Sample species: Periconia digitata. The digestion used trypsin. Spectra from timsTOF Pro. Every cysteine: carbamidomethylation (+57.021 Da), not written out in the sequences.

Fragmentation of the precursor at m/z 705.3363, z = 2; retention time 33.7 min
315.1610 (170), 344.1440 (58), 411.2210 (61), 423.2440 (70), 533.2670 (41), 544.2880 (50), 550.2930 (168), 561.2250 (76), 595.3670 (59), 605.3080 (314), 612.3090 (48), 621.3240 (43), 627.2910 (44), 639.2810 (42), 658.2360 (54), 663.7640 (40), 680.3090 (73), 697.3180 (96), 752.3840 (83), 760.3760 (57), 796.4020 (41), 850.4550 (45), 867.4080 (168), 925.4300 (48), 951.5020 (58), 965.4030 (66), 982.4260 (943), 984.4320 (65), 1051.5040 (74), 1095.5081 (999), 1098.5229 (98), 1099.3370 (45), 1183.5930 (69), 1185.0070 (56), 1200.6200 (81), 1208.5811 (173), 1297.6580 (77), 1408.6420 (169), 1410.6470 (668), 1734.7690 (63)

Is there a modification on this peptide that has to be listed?
Modifications to report: none.

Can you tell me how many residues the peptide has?
Residue count: 12.

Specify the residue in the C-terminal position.
K = lysine.

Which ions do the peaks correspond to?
{"315.1610": "b3", "344.1440": "int LDD", "411.2210": "b4-NH3", "533.2670": "y4-NH3", "550.2930": "y4", "621.3240": "y5", "752.3840": "y6", "867.4080": "y7", "965.4030": "y8-NH3", "982.4260": "y8", "1095.5081": "y9", "1208.5811": "y10"}

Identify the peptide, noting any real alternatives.
NSILDDMAQFQK
Estimated confidence: confident, 99%

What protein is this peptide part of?
Uncharacterized protein (PDIGIT_LOCUS12111, A0A9W4XNZ8), residues 627 to 638.

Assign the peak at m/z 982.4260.
What appears at m/z 982.4260 is y8, namely the last 8 residues (DDMAQFQK), charge 1+.

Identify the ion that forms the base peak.
m/z 1095.5081 is identified as y9, representing the last 9 residues (LDDMAQFQK), charge 1+.

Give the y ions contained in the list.
y4, y5, y6, y7, y8, y9 and y10.